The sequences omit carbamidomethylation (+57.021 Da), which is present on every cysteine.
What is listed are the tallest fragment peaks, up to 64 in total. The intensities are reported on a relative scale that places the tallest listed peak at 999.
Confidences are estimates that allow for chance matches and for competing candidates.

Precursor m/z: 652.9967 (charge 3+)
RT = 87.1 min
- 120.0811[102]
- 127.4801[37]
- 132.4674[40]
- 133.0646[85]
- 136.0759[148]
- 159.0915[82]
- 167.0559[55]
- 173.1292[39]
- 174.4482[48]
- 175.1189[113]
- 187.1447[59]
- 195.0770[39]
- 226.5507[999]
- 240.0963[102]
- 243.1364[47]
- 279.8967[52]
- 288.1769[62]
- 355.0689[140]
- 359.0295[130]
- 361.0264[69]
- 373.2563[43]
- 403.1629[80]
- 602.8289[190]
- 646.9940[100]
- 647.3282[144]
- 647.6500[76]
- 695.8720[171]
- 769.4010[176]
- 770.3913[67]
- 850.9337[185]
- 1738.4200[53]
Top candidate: QQYFWTAASLADIMRR
Conf.: probable
Mods: none
Elemental formula: C88H133N25O24S
Precursor mass error: +0.3 ppm
Share of listed intensity explained: 44%
Cleavages seen: 6 of 15
Protein: Alpha-1,4 glucan phosphorylase (FOMPIDRAFT_1124792, S8FLU7)
Protein positions: 330-345
Precursor neutral mass: 1955.968 Da
Assignments:
120.0811	immonium F
136.0759	immonium Y
159.0915	immonium W
175.1189	y1
240.0963	b2-NH3
288.1769	y4²⁺
403.1629	b3-NH3
602.8289	y11²⁺
646.9940	parent-H2O³⁺
647.3282	parent-NH3³⁺
695.8720	y12²⁺
769.4010	y13²⁺
850.9337	y14²⁺

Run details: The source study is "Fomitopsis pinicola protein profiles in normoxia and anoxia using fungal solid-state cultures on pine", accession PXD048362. Source organism: Fomitopsis pinicola. The proteins had been digested by trypsin. Measured on Orbitrap Exploris 480.